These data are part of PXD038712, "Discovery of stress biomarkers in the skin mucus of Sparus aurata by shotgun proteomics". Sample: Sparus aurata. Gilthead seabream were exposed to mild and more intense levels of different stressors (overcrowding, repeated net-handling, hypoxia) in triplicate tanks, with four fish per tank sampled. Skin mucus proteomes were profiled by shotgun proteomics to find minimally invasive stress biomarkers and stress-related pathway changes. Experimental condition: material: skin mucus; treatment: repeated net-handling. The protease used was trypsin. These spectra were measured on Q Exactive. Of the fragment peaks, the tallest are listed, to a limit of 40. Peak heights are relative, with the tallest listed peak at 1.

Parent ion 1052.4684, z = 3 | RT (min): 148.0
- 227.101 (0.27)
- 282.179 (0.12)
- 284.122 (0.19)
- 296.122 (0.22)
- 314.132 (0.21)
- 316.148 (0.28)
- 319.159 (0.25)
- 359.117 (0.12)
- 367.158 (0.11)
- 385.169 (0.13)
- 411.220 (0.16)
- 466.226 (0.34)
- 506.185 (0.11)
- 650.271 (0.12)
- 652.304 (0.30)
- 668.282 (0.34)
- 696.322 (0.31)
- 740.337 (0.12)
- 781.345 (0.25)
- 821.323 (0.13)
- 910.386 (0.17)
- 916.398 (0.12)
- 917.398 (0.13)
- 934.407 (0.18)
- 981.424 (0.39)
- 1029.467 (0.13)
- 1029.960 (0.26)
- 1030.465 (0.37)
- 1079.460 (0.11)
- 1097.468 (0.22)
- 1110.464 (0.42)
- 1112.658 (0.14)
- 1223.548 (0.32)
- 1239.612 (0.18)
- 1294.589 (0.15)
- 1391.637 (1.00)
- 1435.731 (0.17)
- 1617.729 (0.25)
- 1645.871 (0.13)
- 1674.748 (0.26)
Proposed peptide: SDLFQDDLYPDTAGPEPALEAEEWFDGK [confident, 99%]
Calculated mass: 3154.3931 Da | Matched intensity: 84% | Bond coverage: 16 of 27 | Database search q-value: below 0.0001 | Protein: Coronin (CORO1C, A0A671X2Y6) | Position in protein: 1055-1082 | Species: Sparus aurata | Precursor neutral mass: 3154.383 Da
Identified fragments: 1391.637: y12, 1110.464: y9, 981.424: y8, 1030.465: y19++ M+1, 466.226: y4, 1223.548: y10, 696.322: y12++, 652.304: y5, 316.148: b3, 227.101: int. PE, 1674.748: y15, 1029.960: y19++, 319.159: y3, 1617.729: y14, 781.345: y6, 1097.468: b9, 296.122: int. PDT-H2O, 314.132: int. PDT, 284.122: int. GPE, 934.407: b8, 910.386: y7, 411.220: int. EPAL, 1294.589: y11, 821.323: b7, 385.169: int. PDTA, 917.398: b8-H2O M+1, 282.179: int. PAL, 916.398: b8-H2O, 359.117: int. QDD, 506.185: int. FQDD, 1079.460: b9-H2O